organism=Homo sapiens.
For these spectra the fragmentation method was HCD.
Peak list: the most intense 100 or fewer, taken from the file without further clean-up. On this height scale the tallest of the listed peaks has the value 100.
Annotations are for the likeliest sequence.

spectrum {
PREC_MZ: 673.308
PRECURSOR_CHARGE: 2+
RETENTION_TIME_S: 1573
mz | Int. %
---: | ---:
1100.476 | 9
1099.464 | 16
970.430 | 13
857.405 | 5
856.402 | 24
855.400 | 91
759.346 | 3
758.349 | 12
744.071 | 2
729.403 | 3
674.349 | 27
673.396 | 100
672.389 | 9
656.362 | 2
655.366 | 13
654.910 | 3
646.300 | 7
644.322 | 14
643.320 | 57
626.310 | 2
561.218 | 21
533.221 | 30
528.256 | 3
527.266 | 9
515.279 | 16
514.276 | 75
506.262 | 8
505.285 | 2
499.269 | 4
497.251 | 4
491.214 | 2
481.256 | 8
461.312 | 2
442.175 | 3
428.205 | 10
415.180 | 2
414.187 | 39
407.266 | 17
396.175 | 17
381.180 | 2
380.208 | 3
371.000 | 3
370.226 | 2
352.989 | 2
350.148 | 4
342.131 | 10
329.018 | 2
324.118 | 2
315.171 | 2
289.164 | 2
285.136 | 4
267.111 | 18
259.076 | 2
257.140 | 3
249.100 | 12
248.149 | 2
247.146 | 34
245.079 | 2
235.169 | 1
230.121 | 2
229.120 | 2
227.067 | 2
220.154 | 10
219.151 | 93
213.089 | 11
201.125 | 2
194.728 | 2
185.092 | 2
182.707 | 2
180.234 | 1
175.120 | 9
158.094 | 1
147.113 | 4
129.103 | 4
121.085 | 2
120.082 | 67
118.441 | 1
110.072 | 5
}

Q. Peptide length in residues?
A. 11 residues in total.

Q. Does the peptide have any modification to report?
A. No reportable modification.

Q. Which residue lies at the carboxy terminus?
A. R = arginine.

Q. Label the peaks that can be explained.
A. 175.12 -> y(1) +R, 289.16 -> y(2) +N, 514.28 -> y(4) +PQ, 643.32 -> y(5) +E, 758.35 -> y(6) +D, 855.40 -> y(7) +P, 428.21 -> y(7)²⁺, 970.43 -> y(8) +D, 1099.46 -> y(9) +E, 247.15 -> b(2) +FV, 491.21 -> b(4) +ED, 158.09 -> y(1)-NH3, 497.25 -> y(4)-NH3, 219.15 -> a(2), 185.09 -> internal-DP-CO, 201.13 -> internal-VE-CO, 213.09 -> internal-DP, 227.07 -> internal-ED-H2O, 229.12 -> internal-VE, 245.08 -> internal-ED, 324.12 -> internal-EDP-H2O, 342.13 -> internal-EDP, 120.08 -> imm(F), 121.09 -> imm(F)+i, 220.15 -> a(2)+i, 248.15 -> b(2)+i, 515.28 -> y(4)+i, 644.32 -> y(5)+i, 759.35 -> y(6)+i, 856.40 -> y(7)+i, 857.41 -> y(7)+2i, 1100.48 -> y(9)+i

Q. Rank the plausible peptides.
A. FVEDPDEPQNR (99%)

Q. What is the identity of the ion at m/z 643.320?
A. The signal at m/z 643.320 is annotated y(5): the last 5 residues (EPQNR), charge 1+.